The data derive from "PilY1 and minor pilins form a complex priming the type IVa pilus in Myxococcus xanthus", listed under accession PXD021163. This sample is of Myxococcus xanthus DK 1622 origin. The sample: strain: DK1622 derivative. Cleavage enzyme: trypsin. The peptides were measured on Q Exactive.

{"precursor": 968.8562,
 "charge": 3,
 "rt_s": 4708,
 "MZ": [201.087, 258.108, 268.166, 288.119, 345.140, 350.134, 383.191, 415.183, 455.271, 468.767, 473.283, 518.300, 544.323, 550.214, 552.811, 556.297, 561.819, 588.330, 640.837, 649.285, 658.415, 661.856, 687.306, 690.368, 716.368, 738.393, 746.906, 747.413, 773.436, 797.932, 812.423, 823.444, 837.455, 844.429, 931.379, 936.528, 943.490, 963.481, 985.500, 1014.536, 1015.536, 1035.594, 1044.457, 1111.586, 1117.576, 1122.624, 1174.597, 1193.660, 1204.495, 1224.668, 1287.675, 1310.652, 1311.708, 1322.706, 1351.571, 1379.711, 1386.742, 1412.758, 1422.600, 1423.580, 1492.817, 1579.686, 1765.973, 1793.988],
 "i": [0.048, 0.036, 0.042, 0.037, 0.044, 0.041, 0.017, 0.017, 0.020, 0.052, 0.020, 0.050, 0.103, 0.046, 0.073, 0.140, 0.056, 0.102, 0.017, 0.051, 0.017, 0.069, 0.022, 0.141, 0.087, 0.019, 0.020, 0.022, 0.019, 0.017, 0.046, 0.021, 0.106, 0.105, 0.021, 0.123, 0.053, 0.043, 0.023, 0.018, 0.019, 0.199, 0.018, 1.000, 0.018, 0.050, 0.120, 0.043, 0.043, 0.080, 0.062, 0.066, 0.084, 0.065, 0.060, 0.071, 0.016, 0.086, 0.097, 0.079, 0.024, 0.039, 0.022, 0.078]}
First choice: AVQRPDAVVVSAEGLTSLPAVQGDAGQLR 0.99
PTMs: none; Molecular formula: C124H210N38O42; Monoisotopic mass: 2903.5465 Da; Explained intensity: 77%; From protein: histidine kinase (MXAN_4246, Q1D4K2); Position in protein: 254-282; Observed mass: 2903.547 Da
Ion assignments: 201.087 -> internal-AE, 258.108 -> internal-AEG, 268.166 -> internal-PAV, 288.119 -> internal-SAE, 345.140 -> internal-SAEG, 383.191 -> internal-PDAV, 455.271 -> b4, 468.767 -> b9^2+, 473.283 -> y4, 518.300 -> b10^2+, 544.323 -> y5, 552.811 -> b11-H2O^2+, 556.297 -> y11^2+, 561.819 -> b11^2+, 588.330 -> b12-H2O^2+, 661.856 -> b13^2+, 690.368 -> b14^2+, 716.368 -> y7, 738.393 -> b7, 746.906 -> b15^2+, 747.413 -> b15^2+ M+1, 837.455 -> b8, 844.429 -> y8, 936.528 -> b9, 943.490 -> y9, 1014.536 -> y10, 1015.536 -> y10 M+1, 1035.594 -> b10, 1111.586 -> y11, 1122.624 -> b11, 1193.660 -> b12, 1224.668 -> y12, 1311.708 -> y13, 1322.706 -> b13, 1379.711 -> b14, 1412.758 -> y14, 1492.817 -> b15, 1765.973 -> a18, 1793.988 -> b18